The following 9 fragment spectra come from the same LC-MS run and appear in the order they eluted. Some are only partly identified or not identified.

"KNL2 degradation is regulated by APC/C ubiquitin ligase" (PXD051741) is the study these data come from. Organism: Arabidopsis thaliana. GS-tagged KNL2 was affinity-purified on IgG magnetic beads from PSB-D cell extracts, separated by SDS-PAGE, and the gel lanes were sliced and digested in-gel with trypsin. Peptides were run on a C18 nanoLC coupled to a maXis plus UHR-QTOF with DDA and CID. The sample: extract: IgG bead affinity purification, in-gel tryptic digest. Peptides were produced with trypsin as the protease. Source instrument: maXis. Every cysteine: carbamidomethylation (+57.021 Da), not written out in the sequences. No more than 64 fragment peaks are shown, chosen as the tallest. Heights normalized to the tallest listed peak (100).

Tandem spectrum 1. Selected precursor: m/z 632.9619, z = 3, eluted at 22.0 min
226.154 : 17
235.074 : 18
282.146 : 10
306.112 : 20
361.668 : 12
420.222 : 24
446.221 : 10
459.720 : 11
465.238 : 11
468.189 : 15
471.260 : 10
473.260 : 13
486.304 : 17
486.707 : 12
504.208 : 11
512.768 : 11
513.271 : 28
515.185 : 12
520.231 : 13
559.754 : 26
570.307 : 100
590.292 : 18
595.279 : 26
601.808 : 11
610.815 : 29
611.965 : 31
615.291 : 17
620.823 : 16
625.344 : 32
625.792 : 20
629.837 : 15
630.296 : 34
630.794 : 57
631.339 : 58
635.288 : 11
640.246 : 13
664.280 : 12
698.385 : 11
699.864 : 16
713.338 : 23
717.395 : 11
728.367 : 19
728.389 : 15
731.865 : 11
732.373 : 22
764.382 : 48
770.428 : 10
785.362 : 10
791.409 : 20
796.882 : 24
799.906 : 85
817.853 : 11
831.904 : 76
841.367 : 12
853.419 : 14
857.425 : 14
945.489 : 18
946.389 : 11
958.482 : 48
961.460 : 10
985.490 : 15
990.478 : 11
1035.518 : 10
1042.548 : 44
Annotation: 853.419 -> y_7 | 610.815 -> y_10 2+ | 731.865 -> y_12 2+ | 831.904 -> y_14 2+ | 235.074 -> b_2 | 306.112 -> b_3 | 601.808 -> y_10-H2O 2+ | 699.864 -> y_12-CH4SO 2+ | 799.906 -> y_14-CH4SO 2+
Top candidate: SM[+15.9949]AENQNRPPSTM[+15.9949]FVR - probable, 90%
Calculated monoisotopic mass: 1895.8618 Da | Mass error: +1.1 ppm

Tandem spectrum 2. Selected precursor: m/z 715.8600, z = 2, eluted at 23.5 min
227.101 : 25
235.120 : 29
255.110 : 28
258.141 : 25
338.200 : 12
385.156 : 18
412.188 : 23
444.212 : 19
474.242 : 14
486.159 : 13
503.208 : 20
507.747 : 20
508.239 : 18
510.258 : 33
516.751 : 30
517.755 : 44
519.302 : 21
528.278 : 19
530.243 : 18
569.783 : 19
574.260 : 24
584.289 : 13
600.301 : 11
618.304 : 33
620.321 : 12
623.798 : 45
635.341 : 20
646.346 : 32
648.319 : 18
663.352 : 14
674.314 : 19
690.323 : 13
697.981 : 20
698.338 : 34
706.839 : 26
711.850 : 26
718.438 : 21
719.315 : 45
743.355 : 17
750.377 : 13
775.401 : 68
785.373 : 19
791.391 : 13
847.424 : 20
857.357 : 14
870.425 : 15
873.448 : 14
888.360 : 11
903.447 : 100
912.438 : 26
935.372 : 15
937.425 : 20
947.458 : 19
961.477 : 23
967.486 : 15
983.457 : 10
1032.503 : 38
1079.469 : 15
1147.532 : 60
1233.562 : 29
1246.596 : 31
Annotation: 646.346 -> y_5 | 775.401 -> y_6 | 903.447 -> y_7 | 1032.503 -> y_8 | 516.751 -> y_8 2+ | 1147.532 -> y_9 | 574.260 -> y_9 2+ | 1246.596 -> y_10 | 623.798 -> y_10 2+ | 785.373 -> b_7 | 507.747 -> y_8-H2O 2+ | 508.239 -> y_8-NH3 2+ | 510.258 -> b_5-H2O
Top candidate: ALVDEQEKDVER - secure, 99%
Calculated monoisotopic mass: 1429.7049 Da | Mass error: +0.4 ppm

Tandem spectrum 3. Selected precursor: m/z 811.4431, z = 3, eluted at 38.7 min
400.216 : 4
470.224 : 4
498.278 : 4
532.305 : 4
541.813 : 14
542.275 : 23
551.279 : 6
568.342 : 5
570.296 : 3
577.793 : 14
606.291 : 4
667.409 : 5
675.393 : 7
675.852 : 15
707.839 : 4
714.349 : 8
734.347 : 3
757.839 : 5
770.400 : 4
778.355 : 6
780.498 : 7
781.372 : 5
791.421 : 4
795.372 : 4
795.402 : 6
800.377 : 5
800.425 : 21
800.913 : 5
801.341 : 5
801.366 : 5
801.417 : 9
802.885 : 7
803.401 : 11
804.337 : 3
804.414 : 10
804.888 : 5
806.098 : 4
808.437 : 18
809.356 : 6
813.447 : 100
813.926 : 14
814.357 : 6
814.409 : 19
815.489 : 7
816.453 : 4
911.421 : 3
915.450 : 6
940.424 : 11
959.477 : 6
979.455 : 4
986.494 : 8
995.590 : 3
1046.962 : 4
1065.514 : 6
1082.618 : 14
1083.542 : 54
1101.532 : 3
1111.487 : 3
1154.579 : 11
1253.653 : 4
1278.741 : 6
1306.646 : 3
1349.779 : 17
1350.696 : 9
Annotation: 800.425 -> y_7 | 915.450 -> y_8 | 986.494 -> y_9 | 1083.542 -> y_10 | 542.275 -> y_10 2+ | 1154.579 -> y_11 | 577.793 -> y_11 2+ | 1253.653 -> y_12 | 1350.696 -> y_13 | 675.852 -> y_13 2+ | 568.342 -> b_6 | 667.409 -> b_7 | 780.498 -> b_8 | 995.590 -> b_10 | 1082.618 -> b_11 | 541.813 -> b_11 2+ | 1278.741 -> b_13 | 1349.779 -> b_14 | 675.393 -> b_14 2+ | 808.437 -> b_17-NH3 2+ | 400.216 -> internal-VSNV | 551.279 -> internal-PVAPAD
Top candidate: SGKPVVVITNSPVAPADPEVSNVR - probable, 90%
Calculated monoisotopic mass: 2431.3071 Da | Mass error: +0.2 ppm

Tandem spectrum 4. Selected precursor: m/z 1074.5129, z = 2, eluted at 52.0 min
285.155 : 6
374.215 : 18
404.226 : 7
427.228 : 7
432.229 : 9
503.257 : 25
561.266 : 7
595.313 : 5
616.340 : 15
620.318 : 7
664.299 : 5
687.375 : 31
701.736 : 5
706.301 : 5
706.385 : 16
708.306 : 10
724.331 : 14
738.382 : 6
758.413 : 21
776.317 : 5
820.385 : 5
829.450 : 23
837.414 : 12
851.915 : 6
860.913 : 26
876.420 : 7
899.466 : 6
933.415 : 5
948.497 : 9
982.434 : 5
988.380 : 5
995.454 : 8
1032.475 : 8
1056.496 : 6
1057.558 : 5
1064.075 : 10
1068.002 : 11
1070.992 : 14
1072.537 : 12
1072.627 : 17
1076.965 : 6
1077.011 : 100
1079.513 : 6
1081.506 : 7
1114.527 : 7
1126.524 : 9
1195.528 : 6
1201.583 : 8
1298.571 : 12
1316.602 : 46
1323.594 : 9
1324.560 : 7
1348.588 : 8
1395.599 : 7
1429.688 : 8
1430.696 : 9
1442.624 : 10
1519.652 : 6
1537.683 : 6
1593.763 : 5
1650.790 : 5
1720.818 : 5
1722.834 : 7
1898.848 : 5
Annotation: 899.466 -> y_7 | 1442.624 -> y_12 | 706.385 -> b_6 | 664.299 -> y_11-H2O 2+
Top candidate: HILENVPDDESELAYFEK - uncertain, 60%

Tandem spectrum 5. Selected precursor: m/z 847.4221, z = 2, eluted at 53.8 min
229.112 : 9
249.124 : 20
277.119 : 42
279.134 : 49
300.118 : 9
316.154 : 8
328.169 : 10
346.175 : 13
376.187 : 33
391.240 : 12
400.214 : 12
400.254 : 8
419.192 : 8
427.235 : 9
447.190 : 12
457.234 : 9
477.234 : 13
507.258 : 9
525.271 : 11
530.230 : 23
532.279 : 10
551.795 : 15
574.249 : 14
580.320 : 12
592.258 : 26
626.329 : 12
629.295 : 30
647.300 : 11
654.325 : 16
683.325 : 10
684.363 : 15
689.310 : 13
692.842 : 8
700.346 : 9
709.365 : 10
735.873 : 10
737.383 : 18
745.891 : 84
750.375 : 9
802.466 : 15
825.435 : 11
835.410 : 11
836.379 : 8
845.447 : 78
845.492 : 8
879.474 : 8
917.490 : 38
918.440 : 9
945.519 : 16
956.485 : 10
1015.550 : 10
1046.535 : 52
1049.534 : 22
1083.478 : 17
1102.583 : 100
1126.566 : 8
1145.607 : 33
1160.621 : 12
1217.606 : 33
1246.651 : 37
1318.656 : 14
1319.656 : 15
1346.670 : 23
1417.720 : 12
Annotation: 391.240 -> y_3 | 1102.583 -> y_10 | 551.795 -> y_10 2+ | 1217.606 -> y_11 | 1318.656 -> y_12 | 1417.720 -> y_13 | 709.365 -> y_13 2+ | 277.119 -> b_2 | 376.187 -> b_3 | 477.234 -> b_4 | 592.258 -> b_5 | 689.310 -> b_6 | 574.249 -> b_5-H2O | 249.124 -> a_2 | 1319.656 -> y_12 iso1
Top candidate: FEVTDPASEEVVLMK - probable, 90%
Calculated monoisotopic mass: 1692.8280 Da | Mass error: +0.9 ppm
Probably co-isolated: DSPFTVEDGVTEAVVK, charge 2, m/z 846.92; its peaks: 300.118 -> b_3 | 447.190 -> b_4 | 647.300 -> b_6 | 802.466 -> y_8 | 917.490 -> y_9 | 1046.535 -> y_10 | 1145.607 -> y_11 | 1246.651 -> y_12

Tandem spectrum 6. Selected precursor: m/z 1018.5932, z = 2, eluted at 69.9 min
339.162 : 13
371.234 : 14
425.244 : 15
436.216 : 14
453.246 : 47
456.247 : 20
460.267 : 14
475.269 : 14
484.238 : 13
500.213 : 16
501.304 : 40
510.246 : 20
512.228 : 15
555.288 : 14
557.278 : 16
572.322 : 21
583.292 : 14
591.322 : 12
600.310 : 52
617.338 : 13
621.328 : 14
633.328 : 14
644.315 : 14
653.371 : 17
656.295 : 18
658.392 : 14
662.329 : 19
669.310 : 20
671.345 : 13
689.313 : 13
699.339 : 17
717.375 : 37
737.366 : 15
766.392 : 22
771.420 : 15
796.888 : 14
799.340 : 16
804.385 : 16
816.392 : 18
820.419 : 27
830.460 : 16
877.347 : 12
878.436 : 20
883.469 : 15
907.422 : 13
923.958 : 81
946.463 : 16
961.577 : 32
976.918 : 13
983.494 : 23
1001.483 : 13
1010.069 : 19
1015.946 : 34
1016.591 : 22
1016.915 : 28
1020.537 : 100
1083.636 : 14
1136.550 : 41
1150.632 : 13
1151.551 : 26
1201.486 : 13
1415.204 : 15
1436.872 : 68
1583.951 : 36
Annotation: 501.304 -> y_4 | 717.375 -> y_6 | 830.460 -> y_7 | 1436.872 -> y_13 | 1583.951 -> y_14 | 961.577 -> y_17 2+ | 453.246 -> b_4 | 600.310 -> b_5 | 436.216 -> b_4-NH3 | 583.292 -> b_5-NH3 | 572.322 -> a_5 | 1010.069 -> precursor-NH3 2+
Top candidate: NPQLFPLGLLLITDPEKK - probable, 90%
Calculated monoisotopic mass: 2035.1718 Da | Mass error: +0.0 ppm

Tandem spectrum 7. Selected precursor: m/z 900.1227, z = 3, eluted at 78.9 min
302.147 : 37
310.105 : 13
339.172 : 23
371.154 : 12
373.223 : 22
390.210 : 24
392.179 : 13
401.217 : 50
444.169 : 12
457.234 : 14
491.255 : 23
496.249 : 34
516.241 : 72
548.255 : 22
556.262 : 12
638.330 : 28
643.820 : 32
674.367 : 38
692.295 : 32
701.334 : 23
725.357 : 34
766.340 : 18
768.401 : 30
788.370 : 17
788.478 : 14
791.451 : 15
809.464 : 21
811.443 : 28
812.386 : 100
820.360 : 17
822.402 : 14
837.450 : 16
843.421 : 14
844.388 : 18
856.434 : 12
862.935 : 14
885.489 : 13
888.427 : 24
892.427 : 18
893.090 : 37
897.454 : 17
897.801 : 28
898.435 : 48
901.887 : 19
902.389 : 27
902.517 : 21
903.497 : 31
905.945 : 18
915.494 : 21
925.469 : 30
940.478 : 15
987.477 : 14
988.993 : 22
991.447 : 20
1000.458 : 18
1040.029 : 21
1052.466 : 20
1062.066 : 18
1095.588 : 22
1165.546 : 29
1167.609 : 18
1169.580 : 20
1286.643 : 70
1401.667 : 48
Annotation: 390.210 -> y_3 | 491.255 -> y_4 | 638.330 -> y_5 | 725.357 -> y_6 | 812.386 -> y_7 | 925.469 -> y_8 | 1095.588 -> y_10 | 1040.029 -> y_20 2+ | 1052.466 -> b_11 | 1165.546 -> b_12 | 496.249 -> internal-PAQAAG
Top candidate: SAAAMSTFGDILPAQAAGLLSSFTNTR - probable, 90%
Calculated monoisotopic mass: 2697.3432 Da | Mass error: +1.1 ppm

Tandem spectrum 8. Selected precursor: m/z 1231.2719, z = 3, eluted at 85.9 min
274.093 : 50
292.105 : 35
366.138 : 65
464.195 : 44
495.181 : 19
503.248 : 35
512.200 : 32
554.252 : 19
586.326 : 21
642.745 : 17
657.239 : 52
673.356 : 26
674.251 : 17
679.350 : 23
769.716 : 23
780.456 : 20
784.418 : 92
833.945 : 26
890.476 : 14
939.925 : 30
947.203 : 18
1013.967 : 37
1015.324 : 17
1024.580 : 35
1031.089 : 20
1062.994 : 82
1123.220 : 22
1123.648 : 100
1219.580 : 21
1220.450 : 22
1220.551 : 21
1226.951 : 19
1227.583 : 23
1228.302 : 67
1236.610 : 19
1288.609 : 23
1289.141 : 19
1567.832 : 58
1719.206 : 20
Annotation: 679.350 -> y_12 2+ | 1567.832 -> y_14 | 784.418 -> y_14 2+ | 833.945 -> y_15 2+ | 1236.610 -> y_22 2+ | 503.248 -> b_5 | 1220.551 -> b_11
Top candidate: SSLSQPQM[+15.9949]M[+15.9949]VVSDLDDIFVPLPDDLLVNLSESR - uncertain, 60%

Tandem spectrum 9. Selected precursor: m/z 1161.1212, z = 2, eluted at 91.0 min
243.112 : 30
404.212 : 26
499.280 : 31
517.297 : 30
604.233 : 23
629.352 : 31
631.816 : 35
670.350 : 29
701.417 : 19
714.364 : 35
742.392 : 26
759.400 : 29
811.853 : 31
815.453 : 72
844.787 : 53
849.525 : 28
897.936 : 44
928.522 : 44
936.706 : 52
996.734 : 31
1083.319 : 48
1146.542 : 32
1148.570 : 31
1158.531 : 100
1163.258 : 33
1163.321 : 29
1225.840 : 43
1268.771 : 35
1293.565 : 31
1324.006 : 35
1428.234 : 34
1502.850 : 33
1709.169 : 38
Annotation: 404.212 -> y_4 | 517.297 -> y_5 | 701.417 -> y_7 | 815.453 -> y_8 | 1268.771 -> y_12 | 1502.850 -> y_14 | 499.280 -> y_5-H2O | 1148.570 -> b_10-H2O
Top candidate: EQYPSTISFLNLINALIAGEK - probable, 90%
Calculated monoisotopic mass: 2320.2315 Da | Mass error: -1.6 ppm